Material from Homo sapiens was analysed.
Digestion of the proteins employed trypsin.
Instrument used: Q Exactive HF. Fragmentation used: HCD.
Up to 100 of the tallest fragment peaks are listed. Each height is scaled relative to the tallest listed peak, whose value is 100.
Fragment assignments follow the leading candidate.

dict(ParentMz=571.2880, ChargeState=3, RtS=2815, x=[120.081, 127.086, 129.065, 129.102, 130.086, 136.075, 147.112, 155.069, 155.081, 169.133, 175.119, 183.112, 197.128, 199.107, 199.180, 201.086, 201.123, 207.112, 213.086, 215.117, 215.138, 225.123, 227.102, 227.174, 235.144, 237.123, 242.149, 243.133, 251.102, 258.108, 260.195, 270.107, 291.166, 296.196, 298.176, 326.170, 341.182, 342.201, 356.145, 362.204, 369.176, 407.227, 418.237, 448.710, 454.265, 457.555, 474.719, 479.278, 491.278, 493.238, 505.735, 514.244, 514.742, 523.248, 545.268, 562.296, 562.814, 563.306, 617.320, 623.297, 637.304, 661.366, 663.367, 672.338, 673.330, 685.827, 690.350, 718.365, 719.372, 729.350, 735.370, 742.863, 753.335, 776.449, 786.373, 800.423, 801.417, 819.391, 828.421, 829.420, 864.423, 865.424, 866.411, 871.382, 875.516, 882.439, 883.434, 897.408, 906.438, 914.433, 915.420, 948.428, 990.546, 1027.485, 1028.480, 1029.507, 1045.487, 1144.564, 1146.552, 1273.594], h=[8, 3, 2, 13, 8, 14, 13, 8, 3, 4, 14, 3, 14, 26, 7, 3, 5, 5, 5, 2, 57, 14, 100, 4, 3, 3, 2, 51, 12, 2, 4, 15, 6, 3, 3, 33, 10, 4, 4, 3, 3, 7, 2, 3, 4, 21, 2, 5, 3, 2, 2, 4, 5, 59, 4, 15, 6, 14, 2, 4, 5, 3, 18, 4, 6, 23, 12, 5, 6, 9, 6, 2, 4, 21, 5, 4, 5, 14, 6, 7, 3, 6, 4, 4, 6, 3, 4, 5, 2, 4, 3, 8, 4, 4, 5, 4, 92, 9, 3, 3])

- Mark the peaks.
  y1 +R 175.119; y3 +KD 418.237; y5 +GS 562.296; y6 +Q 690.350; y7 +E 819.391; y8 +E 948.428; y8²⁺ 474.719; y9 +P 1045.487; y9²⁺ 523.248; y10 +V 1144.564; y11 +E 1273.594; y11²⁺ 637.304; y12²⁺ +P 685.827; y12³⁺ 457.555; y13²⁺ +V 735.370; b2 +EL 243.133; b3 +V 342.201; y5-NH3 545.268; y6-H2O 672.338; y6-NH3 673.330; y9-H2O 1027.485; y9-H2O²⁺ 514.244; y9-NH3²⁺ 514.742; b2-H2O 225.123; a2 215.138; int(VP-CO) 169.133; int(VP) 197.128; int(PE-CO) 199.107; int(PE) 227.102; int(EQ) 258.108; int(VPE) 326.170; int(PEE) 356.145; y9-H2O 13C 1028.480

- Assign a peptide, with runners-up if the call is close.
  ELVPEVPEEQGSKDR
Probability: 0.99
Alternative assignments: none